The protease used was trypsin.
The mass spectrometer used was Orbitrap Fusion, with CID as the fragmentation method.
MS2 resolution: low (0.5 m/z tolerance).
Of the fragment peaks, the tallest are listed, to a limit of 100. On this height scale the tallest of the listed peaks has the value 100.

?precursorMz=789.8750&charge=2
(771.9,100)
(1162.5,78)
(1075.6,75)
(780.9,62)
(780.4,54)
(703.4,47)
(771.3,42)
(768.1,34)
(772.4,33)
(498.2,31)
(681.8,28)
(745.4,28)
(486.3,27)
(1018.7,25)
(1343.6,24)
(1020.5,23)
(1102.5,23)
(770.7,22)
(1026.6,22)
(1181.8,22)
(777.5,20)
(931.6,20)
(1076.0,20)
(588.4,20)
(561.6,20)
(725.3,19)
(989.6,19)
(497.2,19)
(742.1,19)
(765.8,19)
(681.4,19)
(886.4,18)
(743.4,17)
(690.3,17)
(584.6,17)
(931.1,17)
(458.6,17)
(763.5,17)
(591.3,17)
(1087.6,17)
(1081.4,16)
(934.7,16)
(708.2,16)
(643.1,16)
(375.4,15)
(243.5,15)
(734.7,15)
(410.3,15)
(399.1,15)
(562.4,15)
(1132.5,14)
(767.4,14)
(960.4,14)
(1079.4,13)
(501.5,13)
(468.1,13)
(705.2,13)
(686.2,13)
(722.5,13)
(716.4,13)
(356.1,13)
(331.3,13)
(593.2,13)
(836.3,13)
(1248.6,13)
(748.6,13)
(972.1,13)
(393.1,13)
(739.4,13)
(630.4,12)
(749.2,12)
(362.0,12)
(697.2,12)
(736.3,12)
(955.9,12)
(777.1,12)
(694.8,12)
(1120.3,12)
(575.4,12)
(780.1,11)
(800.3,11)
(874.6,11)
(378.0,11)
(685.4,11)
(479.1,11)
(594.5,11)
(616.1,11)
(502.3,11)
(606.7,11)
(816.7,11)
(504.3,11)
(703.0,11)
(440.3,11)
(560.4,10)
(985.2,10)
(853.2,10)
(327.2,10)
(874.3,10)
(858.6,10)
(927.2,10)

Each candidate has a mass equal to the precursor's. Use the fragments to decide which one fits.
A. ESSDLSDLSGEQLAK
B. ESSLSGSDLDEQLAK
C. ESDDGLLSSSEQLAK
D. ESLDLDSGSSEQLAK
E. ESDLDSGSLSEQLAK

B, namely ESSLSGSDLDEQLAK.

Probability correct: 0.99
Annotated peaks: 331.3 y3, 399.1 b4-H2O, 486.3 b5-H2O, 504.3 b5, 588.4 y5, 630.4 b7-H2O, 703.4 y6, 745.4 b8-H2O, 763.5 b8, 780.9 precursor-H2O++, 858.6 b9-H2O, 931.6 y8, 1018.7 y9, 1075.6 y10, 1102.5 b11-H2O, 1162.5 y11, 1248.6 b12, 1343.6 b13-H2O